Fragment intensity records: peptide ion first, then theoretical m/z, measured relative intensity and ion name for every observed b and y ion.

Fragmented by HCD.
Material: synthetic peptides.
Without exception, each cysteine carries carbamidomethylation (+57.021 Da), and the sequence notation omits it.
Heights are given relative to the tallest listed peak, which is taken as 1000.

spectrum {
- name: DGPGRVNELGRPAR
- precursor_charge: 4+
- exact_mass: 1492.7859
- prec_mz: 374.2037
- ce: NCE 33
408.902 : 1000 (y11(3+)) / 441.253 : 620 (y12(3+)) / 335.211 : 290 (y6(2+)) / 343.209 : 180 (y3) /
506.288 : 140 (y9(2+)) / 175.119 : 130 (y1) / 460.260 : 130 (y13(3+)) / 278.669 : 110 (y5(2+)) /
456.754 : 110 (y8(2+)) / 399.733 : 90 (y7(2+)) / 173.056 : 70 (b2) / 172.108 : 40 (y3(2+)) /
389.895 : 30 (y10(3+)) / 246.156 : 20 (y2)
}

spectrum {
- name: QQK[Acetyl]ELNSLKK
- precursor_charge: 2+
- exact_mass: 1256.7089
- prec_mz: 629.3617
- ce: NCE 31
831.493 : 1000 (y7) / 1001.599 : 980 (y8) / 147.113 : 860 (y1) / 275.208 : 660 (y2) /
702.451 : 640 (y6) / 589.367 : 480 (y5) / 501.303 : 410 (y8(2+)) / 257.124 : 350 (b2) /
475.324 : 340 (y4) / 388.292 : 120 (y3) / 565.332 : 60 (y9(2+))
}

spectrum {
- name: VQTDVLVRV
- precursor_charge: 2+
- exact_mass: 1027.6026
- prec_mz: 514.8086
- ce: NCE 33
801.483 : 1000 (y7) / 585.408 : 270 (y5) / 228.134 : 260 (b2) / 486.340 : 240 (y4) /
700.435 : 210 (y6) / 456.269 : 170 (b8(2+)) / 373.256 : 100 (y3) / 274.187 : 80 (y2) /
929.541 : 60 (y8) / 329.182 : 30 (b3) / 444.209 : 20 (b4) / 911.531 : 20 (b8)
}

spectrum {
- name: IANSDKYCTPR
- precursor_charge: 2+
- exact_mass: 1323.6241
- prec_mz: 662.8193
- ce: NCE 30
606.277 : 1000 (y10(2+)) / 570.759 : 850 (y9(2+)) / 696.313 : 520 (y5) / 1140.510 : 320 (y9) /
824.408 : 300 (y6) / 1026.467 : 290 (y8) / 533.250 : 240 (y4) / 939.435 : 240 (y7) /
185.128 : 220 (b2) / 513.737 : 160 (y8(2+)) / 272.172 : 120 (y2) / 299.171 : 100 (b3) /
373.219 : 90 (y3) / 501.230 : 80 (b5) / 1211.547 : 80 (y10) / 412.708 : 60 (y6(2+)) /
470.221 : 40 (y7(2+)) / 792.389 : 40 (b7) / 1053.467 : 40 (b9) / 175.119 : 30 (y1) /
386.203 : 30 (b4) / 629.325 : 30 (b6) / 952.419 : 30 (b8)
}

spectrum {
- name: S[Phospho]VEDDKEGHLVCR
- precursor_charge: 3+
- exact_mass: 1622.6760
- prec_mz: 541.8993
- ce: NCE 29
679.312 : 1000 (y11(2+)) / 614.791 : 600 (y10(2+)) / 547.302 : 350 (y4) / 434.218 : 280 (y3) /
557.277 : 240 (y9(2+)) / 728.846 : 180 (y12(2+)) / 499.764 : 150 (y8(2+)) / 371.195 : 140 (y6(2+)) /
741.382 : 110 (y6) / 870.425 : 90 (y7) / 175.119 : 70 (y1) / 335.150 : 60 (y2) /
342.684 : 50 (y5(2+)) / 267.074 : 30 (b2)
}